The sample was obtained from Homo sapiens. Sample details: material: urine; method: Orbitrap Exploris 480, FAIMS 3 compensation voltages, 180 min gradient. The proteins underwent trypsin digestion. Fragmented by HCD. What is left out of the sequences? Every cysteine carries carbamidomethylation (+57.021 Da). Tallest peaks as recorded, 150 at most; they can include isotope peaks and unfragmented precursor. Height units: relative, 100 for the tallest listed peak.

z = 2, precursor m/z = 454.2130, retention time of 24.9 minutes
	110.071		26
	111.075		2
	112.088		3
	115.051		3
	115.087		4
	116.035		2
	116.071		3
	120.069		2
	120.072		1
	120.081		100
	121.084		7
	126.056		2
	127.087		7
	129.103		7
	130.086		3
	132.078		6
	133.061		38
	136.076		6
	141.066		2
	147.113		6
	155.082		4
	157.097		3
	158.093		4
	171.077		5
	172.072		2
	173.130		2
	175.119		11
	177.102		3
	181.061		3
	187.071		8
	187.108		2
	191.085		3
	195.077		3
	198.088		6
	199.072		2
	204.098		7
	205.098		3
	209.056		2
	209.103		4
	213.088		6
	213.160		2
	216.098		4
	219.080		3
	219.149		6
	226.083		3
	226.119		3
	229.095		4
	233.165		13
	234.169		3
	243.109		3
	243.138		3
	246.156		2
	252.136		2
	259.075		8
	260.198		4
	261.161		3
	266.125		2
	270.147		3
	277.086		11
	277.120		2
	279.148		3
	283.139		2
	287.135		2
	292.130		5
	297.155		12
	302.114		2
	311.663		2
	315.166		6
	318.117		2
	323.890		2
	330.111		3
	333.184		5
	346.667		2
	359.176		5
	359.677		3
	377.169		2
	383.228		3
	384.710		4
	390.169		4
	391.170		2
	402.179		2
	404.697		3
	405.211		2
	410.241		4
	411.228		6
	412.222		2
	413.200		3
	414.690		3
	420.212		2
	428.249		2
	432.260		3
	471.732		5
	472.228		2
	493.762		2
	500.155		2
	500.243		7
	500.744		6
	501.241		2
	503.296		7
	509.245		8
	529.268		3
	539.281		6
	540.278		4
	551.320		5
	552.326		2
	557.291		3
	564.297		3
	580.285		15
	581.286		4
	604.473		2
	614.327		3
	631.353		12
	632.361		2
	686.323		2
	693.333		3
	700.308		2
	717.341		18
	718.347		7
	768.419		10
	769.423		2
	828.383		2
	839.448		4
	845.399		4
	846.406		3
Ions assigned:
133.061  y1
204.098  y2
216.098  b2
315.166  b3
428.249  b4
557.291  b5
115.051  y1-H2O
116.035  y1-NH3
187.071  y2-NH3
287.135  y3-CH4SO
198.088  b2-H2O
199.072  b2-NH3
297.155  b3-H2O
410.241  b4-H2O
411.228  b4-NH3
539.281  b5-H2O
686.323  b6-H2O
Top hit: QSVIEM[+15.9949]AN
P(correct): 99%
Elemental formula: C36H62N10O15S
Mass error: -0.3 ppm
Bond coverage: 6 of 7
Organism: Homo sapiens
Observed mass: 906.411 Da
Stretches of unproven order: Q1-S2